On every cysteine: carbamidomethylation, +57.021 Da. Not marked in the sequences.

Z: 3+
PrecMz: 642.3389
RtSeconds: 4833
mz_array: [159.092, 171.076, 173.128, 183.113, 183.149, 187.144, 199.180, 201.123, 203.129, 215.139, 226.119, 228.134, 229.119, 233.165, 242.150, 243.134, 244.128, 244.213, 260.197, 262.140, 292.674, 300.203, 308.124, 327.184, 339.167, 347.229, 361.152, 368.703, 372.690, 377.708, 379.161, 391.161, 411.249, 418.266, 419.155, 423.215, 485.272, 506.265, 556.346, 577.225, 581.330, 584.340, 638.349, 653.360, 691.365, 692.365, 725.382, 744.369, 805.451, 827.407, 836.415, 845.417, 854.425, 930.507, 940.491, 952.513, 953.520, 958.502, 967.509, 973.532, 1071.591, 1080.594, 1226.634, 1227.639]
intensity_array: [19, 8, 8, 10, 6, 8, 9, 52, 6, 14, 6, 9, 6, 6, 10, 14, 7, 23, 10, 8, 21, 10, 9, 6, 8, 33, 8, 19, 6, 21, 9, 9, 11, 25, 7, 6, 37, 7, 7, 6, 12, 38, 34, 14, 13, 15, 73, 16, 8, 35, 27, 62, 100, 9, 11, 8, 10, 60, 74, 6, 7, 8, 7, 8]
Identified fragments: 187.14 internal TL-CO | 201.12 y(4)-NH3²⁺ | 215.14 internal TL | 228.13 internal NI | 243.13 internal IE | 260.20 y(2) | 292.67 b(5)²⁺ | 308.12 internal SGY | 347.23 y(3) | 361.15 internal VCT | 372.69 b(6)²⁺ | 379.16 internal SGYA | 418.27 y(4) | 423.22 b(7)²⁺ | 485.27 b(4) | 556.35 a(5) | 581.33 y(5) | 584.34 b(5) | 638.35 y(6) | 725.38 y(7) | 744.37 b(6) | 827.41 b(7)-H2O | 836.42 y(8)-H2O | 845.42 b(7) | 854.43 y(8) | 930.51 a(8) | 940.49 b(8)-H2O | 958.50 b(8) | 967.51 y(9) | 1071.59 b(9) | 1080.59 y(10)
Proposed sequence: KENIVCTLIESGYASLK [99%]
Mods: only the fixed ones | Monoisotopic mass: 1923.9976 Da | Precursor error: -1.4 ppm | Matched intensity: 72% | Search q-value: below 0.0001 | From protein: TNase-like domain-containing protein (EHI_005150, C4M0A8) | Residues: 115-131 | Organism: Entamoeba histolytica | Order not shown by the fragments: K1-I4, L16-K17

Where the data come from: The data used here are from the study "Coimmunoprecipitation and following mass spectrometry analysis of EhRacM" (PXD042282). The specimen is from Entamoeba histolytica HM-1:IMSS. DSP crosslinking, anti-HA agarose immunoprecipitation, HA-peptide elution; SP3 cleanup, reduction/alkylation, on-bead trypsin digestion; nanoLC C18 reverse-phase, Orbitrap Fusion Lumos DDA with HCD; Mascot/Scaffold search. Sample conditions: strain: HM-1:IMSS; material: trophozoites; genotype: empty vector (pEhEx-HA mock); treatment: DSP crosslinking; medium: BIS medium; extract: anti-HA co-immunoprecipitation eluate. Proteolysis was carried out with trypsin. Note that the instrument was Orbitrap Fusion Lumos.